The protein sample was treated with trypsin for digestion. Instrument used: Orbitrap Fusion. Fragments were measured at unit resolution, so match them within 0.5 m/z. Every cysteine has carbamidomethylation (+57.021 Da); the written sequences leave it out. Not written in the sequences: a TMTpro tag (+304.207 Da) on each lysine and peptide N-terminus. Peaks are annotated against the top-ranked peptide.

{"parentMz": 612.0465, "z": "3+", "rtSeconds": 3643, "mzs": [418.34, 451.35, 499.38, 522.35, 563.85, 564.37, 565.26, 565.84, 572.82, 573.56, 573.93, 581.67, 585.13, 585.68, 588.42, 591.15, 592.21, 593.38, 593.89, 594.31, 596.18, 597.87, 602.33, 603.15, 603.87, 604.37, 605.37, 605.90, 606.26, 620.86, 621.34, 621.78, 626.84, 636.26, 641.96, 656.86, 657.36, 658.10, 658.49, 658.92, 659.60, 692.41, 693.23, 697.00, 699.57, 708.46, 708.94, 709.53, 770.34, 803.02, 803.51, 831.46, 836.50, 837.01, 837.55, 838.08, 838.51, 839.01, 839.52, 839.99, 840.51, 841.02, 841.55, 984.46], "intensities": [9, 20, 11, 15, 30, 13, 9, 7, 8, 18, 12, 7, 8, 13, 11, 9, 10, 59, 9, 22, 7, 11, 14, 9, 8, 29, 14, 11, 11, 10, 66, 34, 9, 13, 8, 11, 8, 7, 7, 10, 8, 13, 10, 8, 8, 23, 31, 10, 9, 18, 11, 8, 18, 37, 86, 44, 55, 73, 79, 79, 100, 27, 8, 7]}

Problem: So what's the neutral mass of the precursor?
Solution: Result 1833.118 Da; calc: (m/z − 1.00728) × 3.

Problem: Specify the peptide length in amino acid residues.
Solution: Length: 8 residues.

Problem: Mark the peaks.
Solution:
y1: 451.35
y2: 522.35
y3: 593.38
y4: 708.46
y5: 837.55
y6: 984.46
y7++: 708.94
b1: 418.34
b3++: 499.38
b4++: 563.85
b5++: 621.34
b6++: 656.86
b7++: 692.41

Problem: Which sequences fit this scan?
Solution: IKFEDAAK
Probability: 99%

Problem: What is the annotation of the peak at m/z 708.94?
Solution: Peak at m/z 708.94, assigned y7++: the last 7 residues (KFEDAAK), charge 2+.

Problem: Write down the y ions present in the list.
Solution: y1, y2, y3, y4, y5, y6 and y7.